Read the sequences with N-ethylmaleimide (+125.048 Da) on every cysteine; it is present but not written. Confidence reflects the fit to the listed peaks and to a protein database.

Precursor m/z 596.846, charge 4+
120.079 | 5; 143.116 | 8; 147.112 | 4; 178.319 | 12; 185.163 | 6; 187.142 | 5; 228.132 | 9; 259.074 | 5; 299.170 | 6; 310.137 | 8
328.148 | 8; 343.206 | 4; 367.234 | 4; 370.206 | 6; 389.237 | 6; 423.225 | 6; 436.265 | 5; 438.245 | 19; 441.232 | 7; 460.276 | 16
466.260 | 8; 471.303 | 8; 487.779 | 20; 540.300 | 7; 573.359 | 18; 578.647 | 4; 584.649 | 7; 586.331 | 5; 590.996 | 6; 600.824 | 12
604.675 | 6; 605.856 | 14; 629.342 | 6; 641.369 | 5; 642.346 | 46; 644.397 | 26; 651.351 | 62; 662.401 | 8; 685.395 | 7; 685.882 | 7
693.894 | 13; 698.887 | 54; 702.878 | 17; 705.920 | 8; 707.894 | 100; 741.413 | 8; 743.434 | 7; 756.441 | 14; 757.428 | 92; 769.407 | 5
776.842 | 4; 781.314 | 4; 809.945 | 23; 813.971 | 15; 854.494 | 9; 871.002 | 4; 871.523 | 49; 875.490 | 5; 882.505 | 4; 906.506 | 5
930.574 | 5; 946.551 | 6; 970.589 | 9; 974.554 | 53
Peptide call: RNIVASPHVPETLVLNALALEK
ID confidence: 99%
Chemical formula: C107H182N30O31 | Protein: Large ribosomal subunit protein mL59 domain-containing protein (FGENESH: predicted gene_1.215, A0A0K3C462) | Position in protein: 103-124 | Species: Rhodotorula toruloides | Precursor neutral mass: 2383.355 Da | Residues the ladder does not order: N2-S6, P7-H8, P10-E11, L20-E21
Assigned peaks: 147.112 y1+; 389.237 y3+; 460.276 y4+; 573.359 y5+; 644.397 y6+; 871.523 y8+; 436.265 y8++; 970.589 y9+; 705.920 y13++; 743.434 y21+++; 641.369 b6+; 875.490 b8+; 438.245 b8++; 974.554 b9+; 487.779 b9++; 600.824 b11++; 651.351 b12++; 707.894 b13++; 757.428 b14++; 813.971 b15++; 871.002 b16++; 906.506 b17++; 604.675 b17+++; 741.413 y7-NH3+; 854.494 y8-NH3+; 642.346 b12-H2O++; 698.887 b13-H2O++; 946.551 a9+; 228.132 int(NI); 299.170 int(LNA); 310.137 int(PET-H2O); 328.148 int(PET); 370.206 int(NALA); 441.232 int(PETL); 540.300 int(PETLV)

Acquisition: Species listed for the study: Yarrowia lipolytica and Rhodotorula toruloides. Sample details: strain: IFO0880; material: cells; method: label-free data-dependent acquisition, Orbitrap Fusion Lumos. Protease used: trypsin. Ion dissociation was performed by HCD.